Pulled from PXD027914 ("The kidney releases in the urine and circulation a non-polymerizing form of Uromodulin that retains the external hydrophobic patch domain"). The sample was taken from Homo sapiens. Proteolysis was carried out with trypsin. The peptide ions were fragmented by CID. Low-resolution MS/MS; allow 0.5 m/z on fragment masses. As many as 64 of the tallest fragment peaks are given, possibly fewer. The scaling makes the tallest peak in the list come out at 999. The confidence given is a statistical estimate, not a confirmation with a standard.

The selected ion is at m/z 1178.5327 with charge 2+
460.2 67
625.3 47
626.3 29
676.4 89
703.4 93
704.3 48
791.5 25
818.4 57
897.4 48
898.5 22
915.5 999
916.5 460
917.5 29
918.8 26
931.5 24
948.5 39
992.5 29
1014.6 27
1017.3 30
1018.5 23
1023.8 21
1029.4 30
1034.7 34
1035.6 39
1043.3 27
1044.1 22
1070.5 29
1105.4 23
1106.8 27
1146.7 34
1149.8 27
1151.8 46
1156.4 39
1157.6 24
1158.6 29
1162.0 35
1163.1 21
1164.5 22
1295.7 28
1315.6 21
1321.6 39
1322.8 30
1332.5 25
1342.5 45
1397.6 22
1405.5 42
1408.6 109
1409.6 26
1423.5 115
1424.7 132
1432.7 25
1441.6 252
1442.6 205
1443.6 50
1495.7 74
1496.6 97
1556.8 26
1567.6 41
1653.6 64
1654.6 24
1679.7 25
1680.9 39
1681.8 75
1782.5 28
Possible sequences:
1. GLTFQQ(+0.98)NASSM(+15.99)C(+57.02)VPDQDTAIR - 0.35
2. GLTFQ(+0.98)QNASSM(+15.99)C(+57.02)VPDQDTAIR - 0.30
3. GLTFQQN(+0.98)ASSM(+15.99)C(+57.02)VPDQDTAIR - 0.25
Positional isomers that this scan does not fully resolve.
Measured neutral mass: 2355.051 Da
Peak identities (top candidate): 460.2 = y4; 703.4 = y6 +QD; 818.4 = y7 +D; 915.5 = y8 +P; 1014.6 = y9 +V; 1321.6 = y11 +M(+15.99)C(+57.02); 1408.6 = y12 +S; 1495.7 = y13 +S; 1680.9 = y15 +NA; 676.4 = b6; 948.5 = b9 +NAS; 1342.5 = b12 +SM(+15.99)C(+57.02); 1441.6 = b13 +V; 1653.6 = b15 +PD; 897.4 = y8-H2O; 931.5 = b9-NH3; 1164.5 = b11-H2O; 1423.5 = b13-H2O; 1424.7 = b13-NH3; 704.3 = y6 isotope; 916.5 = y8 isotope; 1322.8 = y11 isotope; 1409.6 = y12 isotope; 1442.6 = b13 isotope; 1654.6 = b15 isotope